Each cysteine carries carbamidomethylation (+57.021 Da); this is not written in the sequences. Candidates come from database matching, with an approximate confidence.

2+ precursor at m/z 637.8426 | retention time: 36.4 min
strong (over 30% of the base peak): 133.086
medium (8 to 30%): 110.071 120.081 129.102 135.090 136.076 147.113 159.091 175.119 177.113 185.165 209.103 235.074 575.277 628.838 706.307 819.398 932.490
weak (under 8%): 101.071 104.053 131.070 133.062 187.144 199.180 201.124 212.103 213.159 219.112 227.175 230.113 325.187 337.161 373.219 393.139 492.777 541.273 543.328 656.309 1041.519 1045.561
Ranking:
- QTLLLMSDTPR | 0.99
Mods: none; Elemental formula: C54H95N15O18S; Calculated mass: 1273.6700 Da; Mass error: +0.5 ppm; Matched intensity: 24%; Bond coverage: 7 of 10; Observed mass: 1273.671 Da
Fragment ions: y_1 +R = 175.119, y_3 +TP = 373.219, y_5 +SD = 575.277, y_6 +M = 706.307, y_7 +L = 819.398, y_8 +L = 932.490, y_9 +L = 1045.561, b_2 +QT = 230.113, b_2-H2O = 212.103, b_3-H2O = 325.187, a_1 = 101.071, parent-H2O²⁺ = 628.838, M immonium = 104.053

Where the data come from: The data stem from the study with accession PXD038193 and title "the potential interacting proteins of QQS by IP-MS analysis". The sample under study is from Arabidopsis thaliana. Anthers at flower stages 12-15 were collected; proteins were immunoprecipitated via the FLAG or GFP tag and analysed by LC-MS/MS on an LTQ instrument. Conditions of this sample: material: anthers; time: flower stage 12-15; genotype: QQS overexpression (35S:QQS-Flag); extract: anti-FLAG immunoprecipitation. Digestion enzyme: trypsin. Acquisition: HCD on LTQ.